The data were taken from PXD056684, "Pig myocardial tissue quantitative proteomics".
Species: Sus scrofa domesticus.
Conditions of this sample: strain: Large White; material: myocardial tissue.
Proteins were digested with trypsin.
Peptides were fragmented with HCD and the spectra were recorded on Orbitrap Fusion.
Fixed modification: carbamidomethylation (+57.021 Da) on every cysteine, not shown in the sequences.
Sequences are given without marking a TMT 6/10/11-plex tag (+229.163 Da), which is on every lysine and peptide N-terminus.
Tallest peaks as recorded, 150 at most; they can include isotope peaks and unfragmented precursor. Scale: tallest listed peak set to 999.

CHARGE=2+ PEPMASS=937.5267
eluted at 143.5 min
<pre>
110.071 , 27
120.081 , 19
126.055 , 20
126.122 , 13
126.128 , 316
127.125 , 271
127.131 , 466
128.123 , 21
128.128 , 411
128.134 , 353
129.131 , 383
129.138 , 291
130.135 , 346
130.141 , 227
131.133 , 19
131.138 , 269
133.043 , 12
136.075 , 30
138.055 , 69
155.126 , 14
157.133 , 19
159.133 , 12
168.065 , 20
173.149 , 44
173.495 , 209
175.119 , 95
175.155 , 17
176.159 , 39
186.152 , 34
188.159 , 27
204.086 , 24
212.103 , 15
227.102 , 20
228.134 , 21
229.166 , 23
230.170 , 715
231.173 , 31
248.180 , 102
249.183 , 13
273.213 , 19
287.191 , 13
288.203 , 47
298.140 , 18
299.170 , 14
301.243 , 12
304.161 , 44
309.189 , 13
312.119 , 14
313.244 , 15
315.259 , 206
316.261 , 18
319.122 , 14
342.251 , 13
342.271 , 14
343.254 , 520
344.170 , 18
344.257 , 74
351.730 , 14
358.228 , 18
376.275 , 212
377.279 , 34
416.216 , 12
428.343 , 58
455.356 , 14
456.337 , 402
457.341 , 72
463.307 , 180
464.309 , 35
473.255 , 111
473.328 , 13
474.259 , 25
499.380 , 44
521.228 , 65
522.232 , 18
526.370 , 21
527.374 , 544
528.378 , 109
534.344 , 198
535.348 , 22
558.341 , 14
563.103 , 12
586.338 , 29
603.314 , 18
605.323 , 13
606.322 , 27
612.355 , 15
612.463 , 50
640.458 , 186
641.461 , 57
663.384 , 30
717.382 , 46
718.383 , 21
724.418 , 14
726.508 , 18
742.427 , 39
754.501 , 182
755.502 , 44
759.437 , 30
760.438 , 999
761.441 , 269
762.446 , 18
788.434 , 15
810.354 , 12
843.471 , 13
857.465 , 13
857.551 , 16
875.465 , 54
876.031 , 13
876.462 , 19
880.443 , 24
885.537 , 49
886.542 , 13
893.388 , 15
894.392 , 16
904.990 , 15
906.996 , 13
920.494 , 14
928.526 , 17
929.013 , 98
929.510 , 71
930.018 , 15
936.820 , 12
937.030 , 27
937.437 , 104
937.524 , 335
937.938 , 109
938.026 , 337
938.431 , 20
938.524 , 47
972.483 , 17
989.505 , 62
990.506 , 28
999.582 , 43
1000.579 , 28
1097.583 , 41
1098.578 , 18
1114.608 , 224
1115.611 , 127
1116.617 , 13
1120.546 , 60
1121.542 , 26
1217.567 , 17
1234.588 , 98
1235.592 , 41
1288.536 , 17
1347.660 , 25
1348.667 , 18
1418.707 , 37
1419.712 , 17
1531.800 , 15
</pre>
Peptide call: LIAINMNDPEASK
Confidence: 99%
Other candidates: n/a
PTMs: only the fixed ones
Formula: C76[13C]8H142N18[15N]2O25S
Theoretical neutral mass: 1873.0385 Da
Mass error: +0.2 ppm
Share of listed intensity explained: 83%
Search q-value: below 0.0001
Order taken from the database: none
Peaks accounted for:
376.275 y1+
463.307 y2+
534.344 y3+
663.384 y4+
760.438 y5+
875.465 y6+
989.505 y7+
1120.546 y8+
1234.588 y9+
1418.707 y11+
1531.800 y12+
343.254 b1+
456.337 b2+
527.374 b3+
640.458 b4+
754.501 b5+
885.537 b6+
999.582 b7+
1114.608 b8+
742.427 y5-H2O+
972.483 y7-NH3+
1217.567 y9-NH3+
1097.583 b8-NH3+
315.259 a1+
428.343 a2+
499.380 a3+
612.463 a4+
726.508 a5+
857.551 a6+
928.526 precursor-H2O++
929.013 precursor-NH3++
937.524 precursor++
227.102 PE internal
228.134 IN internal
298.140 PEA internal
299.170 AIN internal
230.170 tag ion
126.122 reporter ion
126.128 reporter ion
127.125 reporter ion
127.131 reporter ion
128.123 reporter ion
128.128 reporter ion
128.134 reporter ion
129.131 reporter ion
129.138 reporter ion
130.135 reporter ion
130.141 reporter ion
131.133 reporter ion
131.138 reporter ion
231.173 tag ion M+1
316.261 a1+ M+1
344.257 b1+ M+1
377.279 y1+ M+1
457.341 b2+ M+1
464.309 y2+ M+1
528.378 b3+ M+1
535.348 y3+ M+1
641.461 b4+ M+1
755.502 b5+ M+1
761.441 y5+ M+1
762.446 y5+ M+2
876.462 y6+ M+1
886.542 b6+ M+1
929.510 precursor-NH3++ M+1
930.018 precursor-NH3++ M+2
938.026 precursor++ M+1
938.524 precursor++ M+2
990.506 y7+ M+1
1000.579 b7+ M+1
1098.578 b8-NH3+ M+1
1115.611 b8+ M+1
1116.617 b8+ M+2
1121.542 y8+ M+1
1235.592 y9+ M+1
1419.712 y11+ M+1